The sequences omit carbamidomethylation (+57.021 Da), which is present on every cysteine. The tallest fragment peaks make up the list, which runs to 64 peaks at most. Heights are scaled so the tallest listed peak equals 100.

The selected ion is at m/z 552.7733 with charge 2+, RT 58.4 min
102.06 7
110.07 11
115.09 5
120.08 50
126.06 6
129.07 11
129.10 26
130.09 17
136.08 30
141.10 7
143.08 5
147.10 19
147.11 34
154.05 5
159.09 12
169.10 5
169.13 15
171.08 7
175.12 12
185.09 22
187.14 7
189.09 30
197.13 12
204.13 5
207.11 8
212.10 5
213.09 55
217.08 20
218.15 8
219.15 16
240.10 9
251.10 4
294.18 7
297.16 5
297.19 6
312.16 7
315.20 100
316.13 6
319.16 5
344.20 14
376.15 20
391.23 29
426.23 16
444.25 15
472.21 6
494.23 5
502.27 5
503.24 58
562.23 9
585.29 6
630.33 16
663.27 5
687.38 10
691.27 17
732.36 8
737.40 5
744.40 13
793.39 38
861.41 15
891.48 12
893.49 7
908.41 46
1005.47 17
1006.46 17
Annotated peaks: y3+ (315.20), y8++ (503.24), internal PD (213.09), y7+ (908.41), y6+ (793.39), y1+ (147.11), immonium Y (136.08), y1-H2O+ (129.10), internal PD-CO (185.09), internal PDY (376.15), internal PDYWE (691.27), y1-NH3+ (130.09), y8+ (1005.47), y5+ (630.33), y4-H2O+ (426.23), a2+ (169.13), y4+ (444.25), b2+ (197.13), immonium W (159.09), y2+ (218.15), b3+ (312.16), immonium E (102.06), internal PA-CO (141.10), y3-H2O+ (297.19), internal WE (316.13), internal PA (169.10), y8-H2O++ (494.23)
Sequence: VPDYWEPAK (confident)
Formula: C53H73N11O15; Calculated mass: 1103.5288 Da; Precursor mass error: +3.0 ppm; Intensity explained: 60%; Protein: Uncharacterized protein (CHLRE_09g392282v5, A0A2K3DE97); Position in protein: 2862-2870; Organism: Chlamydomonas reinhardtii; Precursor neutral mass: 1103.532 Da; Order not fixed by the main ion series: none

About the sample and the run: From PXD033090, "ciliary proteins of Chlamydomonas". Taxonomy: Chlamydomonas reinhardtii. The study asks how different transition zone proteins control the protein composition of cilia in Chlamydomonas reinhardtii. Cilia were isolated from wild type and three transition zone mutants (tctn1, cep290, nphp4) and profiled by label-free proteomics. Proteolysis was carried out with trypsin. Fragment spectra were generated by HCD and measured on Q Exactive HF.